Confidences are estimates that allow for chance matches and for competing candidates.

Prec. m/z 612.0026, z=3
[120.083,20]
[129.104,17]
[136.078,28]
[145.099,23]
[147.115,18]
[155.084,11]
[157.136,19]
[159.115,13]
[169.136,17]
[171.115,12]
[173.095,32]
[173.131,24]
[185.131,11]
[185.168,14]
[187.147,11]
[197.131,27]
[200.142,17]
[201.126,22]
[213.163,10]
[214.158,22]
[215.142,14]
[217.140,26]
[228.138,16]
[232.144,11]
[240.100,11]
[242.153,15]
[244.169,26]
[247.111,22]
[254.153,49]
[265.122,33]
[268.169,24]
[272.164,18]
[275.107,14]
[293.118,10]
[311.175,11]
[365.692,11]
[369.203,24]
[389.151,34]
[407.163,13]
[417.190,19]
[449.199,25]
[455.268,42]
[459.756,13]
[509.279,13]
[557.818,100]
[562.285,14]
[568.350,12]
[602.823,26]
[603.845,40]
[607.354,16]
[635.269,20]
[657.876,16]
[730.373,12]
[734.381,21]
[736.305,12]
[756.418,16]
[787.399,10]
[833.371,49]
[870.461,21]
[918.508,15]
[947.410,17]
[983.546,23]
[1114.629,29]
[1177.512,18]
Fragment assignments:
| m/z | ion |
|---|---|
| 232.144 | y2 +GR |
| 369.203 | y3 +H |
| 734.381 | y6 +HLD |
| 918.508 | y8 +AL |
| 459.756 | y8(2+) |
| 1114.629 | y10 +PV |
| 557.818 | y10(2+) |
| 607.354 | y11(2+) +V |
| 657.876 | y12(2+) +T |
| 293.118 | b2 +EY |
| 407.163 | b3 +N |
| 275.107 | b2-H2O |
| 389.151 | b3-H2O |
| 265.122 | a2 |
| 268.169 | int PVA |
| 136.078 | imm. Y |
Candidates: {"EYNITVPVALHLDHGR": "firm"}
Mods: none
Theoretical neutral mass: 1832.9533 Da
Mass error: +17.8 ppm
Share of listed intensity explained: 30%
Bond coverage: 9 of 15
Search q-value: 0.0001
Source protein: 2-deoxy-5-keto-D-gluconic acid 6-phosphate aldolase (fba, A0A1D2K7P8)
Measured neutral mass: 1832.986 Da
Order not shown by the fragments: E1-Y2, P7-V8, A9-L10, H11-D13, G15-R16
Another precursor seems to contribute: AIIAIHDTTLGPALGGC[Carbamidomethyl]R, 3+, precursor 612.67. Ions: b2 185.131, y4 449.199, y5 562.285, y7 730.373, y8 787.399

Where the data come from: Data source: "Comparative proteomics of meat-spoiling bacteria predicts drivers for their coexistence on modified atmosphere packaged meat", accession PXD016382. The digesting enzyme was trypsin. Acquisition: HCD on Q Exactive HF-X.